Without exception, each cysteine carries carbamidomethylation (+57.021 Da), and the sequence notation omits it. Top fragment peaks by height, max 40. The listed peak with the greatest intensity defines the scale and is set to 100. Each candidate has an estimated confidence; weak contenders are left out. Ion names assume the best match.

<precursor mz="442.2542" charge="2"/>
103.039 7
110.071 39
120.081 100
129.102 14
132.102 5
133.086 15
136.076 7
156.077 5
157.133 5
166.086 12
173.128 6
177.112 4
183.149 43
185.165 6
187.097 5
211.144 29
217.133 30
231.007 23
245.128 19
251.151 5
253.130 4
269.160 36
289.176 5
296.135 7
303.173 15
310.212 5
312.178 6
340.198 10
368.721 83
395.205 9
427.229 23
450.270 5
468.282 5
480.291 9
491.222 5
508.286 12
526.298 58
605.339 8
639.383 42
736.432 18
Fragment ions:
132.102: y1
269.160: y2
340.198: y3
427.229: y4
526.298: y5
639.383: y6
736.432: y7
368.721: y7^2
245.128: b2
251.151: y2-H2O
508.286: y5-H2O
217.133: a2
183.149: int(PL-CO)
211.144: int(PL)
296.135: int(SAH)
310.212: int(PLV)
395.205: int(VSAH)
468.282: int(PLVSA)
605.339: int(PLVSAH)
110.071: immonium H
120.081: immonium F
ID: FPLVSAHL - high
Modified residues: none | Formula: C43H66N10O10 | Calculated monoisotopic mass: 882.4963 Da | Mass error: -2.8 ppm | Backbone bonds with an ion: 7 of 7 | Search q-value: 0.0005 | Measured neutral mass: 882.494 Da | Order not shown by the fragments: none

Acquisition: Sampled organism(s): Homo sapiens. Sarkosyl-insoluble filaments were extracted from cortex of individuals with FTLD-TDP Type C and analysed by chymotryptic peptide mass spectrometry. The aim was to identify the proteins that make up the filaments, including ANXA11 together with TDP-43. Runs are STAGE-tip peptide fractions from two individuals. The sample: material: prefrontal cortex, sarkosyl-insoluble filament extract; clinical group: FTLD-TDP type C; extract: sarkosyl-insoluble, chymotrypsin digest; fraction: 2. Peptides were produced with chymotrypsin as the protease. These are HCD spectra acquired on Q Exactive Plus.